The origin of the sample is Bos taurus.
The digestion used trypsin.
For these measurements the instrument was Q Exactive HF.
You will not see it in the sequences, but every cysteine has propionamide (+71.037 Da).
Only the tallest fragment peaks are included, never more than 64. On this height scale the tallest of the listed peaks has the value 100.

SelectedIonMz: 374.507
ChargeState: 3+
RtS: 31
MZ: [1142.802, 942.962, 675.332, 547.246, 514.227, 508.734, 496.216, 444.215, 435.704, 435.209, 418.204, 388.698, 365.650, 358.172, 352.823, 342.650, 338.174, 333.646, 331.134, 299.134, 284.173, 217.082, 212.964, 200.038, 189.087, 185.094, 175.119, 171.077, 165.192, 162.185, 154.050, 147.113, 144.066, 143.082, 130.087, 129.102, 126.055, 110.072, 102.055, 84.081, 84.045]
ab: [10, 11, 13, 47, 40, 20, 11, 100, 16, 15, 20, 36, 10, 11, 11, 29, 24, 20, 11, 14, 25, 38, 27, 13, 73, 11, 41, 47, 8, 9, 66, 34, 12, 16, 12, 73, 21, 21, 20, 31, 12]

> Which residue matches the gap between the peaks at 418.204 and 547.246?
The residue mass of glutamate (E) is 129.043, which matches the gap of 129.042.

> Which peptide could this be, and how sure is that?
SEETKENER (99%)

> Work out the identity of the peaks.
| m/z | ion |
|---|---|
| 175.119 | y1 |
| 418.204 | y3 |
| 547.246 | y4 |
| 338.174 | y5^2+ |
| 388.698 | y6^2+ |
| 217.082 | b2 |
| 444.215 | y7-H2O^2+ |
| 508.734 | y8-H2O^2+ |
| 189.087 | a2 |
| 84.045 | Imm-E-H2O |
| 84.081 | Imm-K-NH3 |
| 102.055 | Imm-E |

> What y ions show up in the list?
y1, y3, y4, y5 and y6.